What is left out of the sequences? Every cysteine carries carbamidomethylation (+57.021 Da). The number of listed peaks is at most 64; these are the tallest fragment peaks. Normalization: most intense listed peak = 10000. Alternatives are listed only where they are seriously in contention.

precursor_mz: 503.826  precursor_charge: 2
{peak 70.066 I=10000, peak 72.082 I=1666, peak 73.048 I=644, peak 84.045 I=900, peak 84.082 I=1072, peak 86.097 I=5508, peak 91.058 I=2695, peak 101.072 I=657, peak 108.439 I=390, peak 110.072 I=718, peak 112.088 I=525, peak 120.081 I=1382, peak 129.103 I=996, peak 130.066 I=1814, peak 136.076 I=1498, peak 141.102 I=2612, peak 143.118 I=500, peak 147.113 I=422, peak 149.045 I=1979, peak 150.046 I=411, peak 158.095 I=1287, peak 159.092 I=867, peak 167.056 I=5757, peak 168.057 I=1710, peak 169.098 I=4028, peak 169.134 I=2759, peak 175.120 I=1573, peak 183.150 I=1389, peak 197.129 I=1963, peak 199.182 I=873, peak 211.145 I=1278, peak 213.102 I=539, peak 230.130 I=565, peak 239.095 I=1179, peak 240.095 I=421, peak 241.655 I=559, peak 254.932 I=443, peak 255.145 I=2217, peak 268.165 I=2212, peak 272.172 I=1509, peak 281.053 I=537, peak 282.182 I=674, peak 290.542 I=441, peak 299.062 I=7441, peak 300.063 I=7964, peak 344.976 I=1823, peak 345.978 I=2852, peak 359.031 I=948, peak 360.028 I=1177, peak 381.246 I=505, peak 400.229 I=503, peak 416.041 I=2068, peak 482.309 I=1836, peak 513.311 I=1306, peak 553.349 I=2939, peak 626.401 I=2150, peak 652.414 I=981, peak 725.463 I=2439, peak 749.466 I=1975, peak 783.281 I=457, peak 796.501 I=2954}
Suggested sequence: LPAVLLQPR
Match confidence: 99%
Modified residues: none
Intensity explained: 36%
Bond coverage: 7 of 8
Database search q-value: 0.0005
Source protein: Host cell factor 1 (HCFC1, P51610)
Position in protein: 10-18
Observed mass: 1005.637 Da
Peptide ends: one end was not made by the enzyme
Annotated peaks:
70.066  imm(P)
72.082  imm(V)
84.045  imm(Q-NH3)
86.097  imm(L/I)
101.072  imm(Q)
112.088  imm(R-NH3)
158.095  y1-NH3
175.120  y1
183.150  a2
211.145  b2
255.145  y2-NH3
268.165  internal-PAV
272.172  y2
282.182  b3
381.246  b4
400.229  y3
513.311  y4
626.401  y5
725.463  y6
796.501  y7

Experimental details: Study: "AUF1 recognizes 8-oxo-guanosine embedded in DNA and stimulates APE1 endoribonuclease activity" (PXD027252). This sample is of Homo sapiens origin. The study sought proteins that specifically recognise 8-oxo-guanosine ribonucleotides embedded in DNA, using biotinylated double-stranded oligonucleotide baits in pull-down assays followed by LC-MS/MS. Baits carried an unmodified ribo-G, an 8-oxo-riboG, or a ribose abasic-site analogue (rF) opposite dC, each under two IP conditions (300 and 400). Protease for the digest: trypsin. Instrument: Q Exactive (fragmentation by HCD).